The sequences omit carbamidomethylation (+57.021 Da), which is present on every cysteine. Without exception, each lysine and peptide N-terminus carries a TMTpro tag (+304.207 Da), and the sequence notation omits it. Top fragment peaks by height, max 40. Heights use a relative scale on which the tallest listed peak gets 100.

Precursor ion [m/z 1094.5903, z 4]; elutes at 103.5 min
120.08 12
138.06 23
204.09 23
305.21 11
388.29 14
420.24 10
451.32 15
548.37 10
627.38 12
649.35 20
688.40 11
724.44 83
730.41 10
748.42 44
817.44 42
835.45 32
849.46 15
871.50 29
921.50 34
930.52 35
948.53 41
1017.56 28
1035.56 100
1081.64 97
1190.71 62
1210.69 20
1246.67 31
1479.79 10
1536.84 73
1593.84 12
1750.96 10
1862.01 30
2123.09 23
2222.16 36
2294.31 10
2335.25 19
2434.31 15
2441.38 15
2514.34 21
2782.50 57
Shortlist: {"DQTVSLSPSLFNPEDFKPLDPTQEPIFPPELLR": 0.99}
Chemical formula: C189[13C]14H314N42[15N]4O60; Monoisotopic mass: 4374.3285 Da; Cleavages seen: 17 of 32; Protein match: Xanthine dehydrogenase/oxidase (Xdh, P22985); Species: Rattus norvegicus; Measured neutral mass: 4374.332 Da
Annotation:
120.08: immonium F
305.21: whole tag
420.24: b1
627.38: y5
649.35: b3
724.44: y6
730.41: b4-H2O
748.42: b4
817.44: b5-H2O
835.45: b5
871.50: y7
921.50: internal-PEDFK
930.52: b6-H2O
948.53: b6
1017.56: b7-H2O
1035.56: b7
1081.64: y9
1210.69: y10
1479.79: b11
1536.84: y13
1593.84: b12
1862.01: y16
2294.31: y17
2441.38: y18
2514.34: b17
2782.50: y21

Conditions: This sample is of Rattus norvegicus origin. Experimental condition: material: hippocampus; time: aged (70 weeks old at start); tmt mix: ethanol gavage and water gavage rats; fraction: 3. Protein cleavage by trypsin. Analysis was carried out on Q Exactive HF.